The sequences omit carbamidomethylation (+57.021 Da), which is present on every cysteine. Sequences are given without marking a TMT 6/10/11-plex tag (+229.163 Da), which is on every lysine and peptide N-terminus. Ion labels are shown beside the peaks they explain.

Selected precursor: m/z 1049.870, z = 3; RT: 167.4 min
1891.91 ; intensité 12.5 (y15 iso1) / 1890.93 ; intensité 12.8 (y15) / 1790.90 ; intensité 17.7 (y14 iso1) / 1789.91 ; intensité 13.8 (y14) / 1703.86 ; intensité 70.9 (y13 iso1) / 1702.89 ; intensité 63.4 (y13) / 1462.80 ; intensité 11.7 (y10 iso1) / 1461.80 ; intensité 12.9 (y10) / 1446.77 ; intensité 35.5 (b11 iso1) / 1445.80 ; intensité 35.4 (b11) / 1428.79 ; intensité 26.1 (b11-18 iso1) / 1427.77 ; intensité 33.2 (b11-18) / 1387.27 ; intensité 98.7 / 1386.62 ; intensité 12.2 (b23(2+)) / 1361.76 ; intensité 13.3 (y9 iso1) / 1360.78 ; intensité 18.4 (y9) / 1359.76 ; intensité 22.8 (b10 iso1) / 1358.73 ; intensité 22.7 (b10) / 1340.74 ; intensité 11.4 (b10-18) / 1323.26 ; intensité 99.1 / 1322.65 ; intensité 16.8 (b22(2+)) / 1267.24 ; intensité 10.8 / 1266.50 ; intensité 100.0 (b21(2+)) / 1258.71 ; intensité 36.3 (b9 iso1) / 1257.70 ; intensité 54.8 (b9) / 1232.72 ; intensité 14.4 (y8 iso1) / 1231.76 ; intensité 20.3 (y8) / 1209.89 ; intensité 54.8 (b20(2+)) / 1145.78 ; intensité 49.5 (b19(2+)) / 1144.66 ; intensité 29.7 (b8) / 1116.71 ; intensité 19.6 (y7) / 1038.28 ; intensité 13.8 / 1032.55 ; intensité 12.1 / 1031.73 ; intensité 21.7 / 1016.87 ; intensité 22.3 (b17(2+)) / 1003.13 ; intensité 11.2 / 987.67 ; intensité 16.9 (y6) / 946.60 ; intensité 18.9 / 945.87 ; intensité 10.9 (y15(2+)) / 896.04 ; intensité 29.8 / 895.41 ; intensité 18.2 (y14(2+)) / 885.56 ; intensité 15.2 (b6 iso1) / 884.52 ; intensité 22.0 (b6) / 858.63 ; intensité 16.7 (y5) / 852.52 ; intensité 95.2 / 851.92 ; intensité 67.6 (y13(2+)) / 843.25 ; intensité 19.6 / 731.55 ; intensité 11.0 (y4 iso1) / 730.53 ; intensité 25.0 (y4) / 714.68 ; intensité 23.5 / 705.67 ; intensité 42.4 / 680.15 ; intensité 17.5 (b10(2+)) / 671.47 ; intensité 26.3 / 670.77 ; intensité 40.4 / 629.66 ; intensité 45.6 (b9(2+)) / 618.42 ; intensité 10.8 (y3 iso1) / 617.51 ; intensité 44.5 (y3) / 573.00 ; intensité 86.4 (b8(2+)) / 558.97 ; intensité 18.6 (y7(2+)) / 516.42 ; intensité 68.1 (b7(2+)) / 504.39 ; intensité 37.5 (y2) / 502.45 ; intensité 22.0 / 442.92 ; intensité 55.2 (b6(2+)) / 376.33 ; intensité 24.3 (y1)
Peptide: MGHDVDFLITSPGSTEDEEQLLQK
Match confidence: 99%
Formula: C131[13C]8H221N31[15N]2O47S
Calculated mass: 3146.5847 Da
Matched intensity: 72%
Bonds covered: 16 of 23
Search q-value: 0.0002
Organism: Homo sapiens

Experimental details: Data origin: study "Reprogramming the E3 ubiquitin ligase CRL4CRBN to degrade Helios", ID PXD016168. The sample under study is from Homo sapiens. Experimental condition: run type: fraction series; strain: Jurkat; material: cells; health: T-cell acute lymphoblastic leukemia cell line; time: 4 hours; tmt channels: vehicle (DMSO) x3, ALV1 1 µM, ALV2 1 µM; fraction: 9. The enzyme used for digestion was trypsin. These are CID spectra acquired on Orbitrap Fusion Lumos. Fragment tolerance: 0.5 m/z.